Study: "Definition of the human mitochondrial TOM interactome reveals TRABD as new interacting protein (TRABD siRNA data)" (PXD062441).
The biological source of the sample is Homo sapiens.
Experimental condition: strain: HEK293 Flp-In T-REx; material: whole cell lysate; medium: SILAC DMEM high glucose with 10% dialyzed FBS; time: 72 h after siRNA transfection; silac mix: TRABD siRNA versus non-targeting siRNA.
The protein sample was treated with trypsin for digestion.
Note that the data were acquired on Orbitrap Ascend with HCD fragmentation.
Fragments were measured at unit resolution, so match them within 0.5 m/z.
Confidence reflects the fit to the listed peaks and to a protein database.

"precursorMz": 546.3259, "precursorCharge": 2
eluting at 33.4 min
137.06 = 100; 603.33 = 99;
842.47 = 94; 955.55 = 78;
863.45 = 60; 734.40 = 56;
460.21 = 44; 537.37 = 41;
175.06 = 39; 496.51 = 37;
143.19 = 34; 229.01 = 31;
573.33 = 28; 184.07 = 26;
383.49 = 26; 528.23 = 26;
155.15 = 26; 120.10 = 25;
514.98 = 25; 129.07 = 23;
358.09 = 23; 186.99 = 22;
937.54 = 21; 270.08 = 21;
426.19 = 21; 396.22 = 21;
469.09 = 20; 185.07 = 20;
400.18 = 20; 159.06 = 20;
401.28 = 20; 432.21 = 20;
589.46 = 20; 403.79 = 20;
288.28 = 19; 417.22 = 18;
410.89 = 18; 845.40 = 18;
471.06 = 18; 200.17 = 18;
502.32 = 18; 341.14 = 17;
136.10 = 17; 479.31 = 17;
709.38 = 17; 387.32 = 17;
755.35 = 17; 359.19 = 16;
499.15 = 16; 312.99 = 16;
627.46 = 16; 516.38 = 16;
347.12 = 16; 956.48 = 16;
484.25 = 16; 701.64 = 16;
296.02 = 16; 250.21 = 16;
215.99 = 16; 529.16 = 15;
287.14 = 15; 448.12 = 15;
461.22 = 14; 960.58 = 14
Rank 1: K[Label:13C(6)15N(2)]LSQMILDK[Label:13C(6)15N(2)]
P(correct): 0.99
Modifications: a heavy SILAC label on K1 and a heavy SILAC label on K9 | Monoisotopic mass: 1090.6391 Da | Explained intensity: 30% | Bonds covered: 8 of 8 | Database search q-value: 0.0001
Ions assigned:
137.06  y1-18
155.15  y1
250.21  b2
270.08  y2
479.31  y4-17
496.51  y4
537.37  parent-18(2+)
627.46  y5
709.38  b6
755.35  y6
842.47  y7
937.54  b8
955.55  y8
956.48  y8 isotope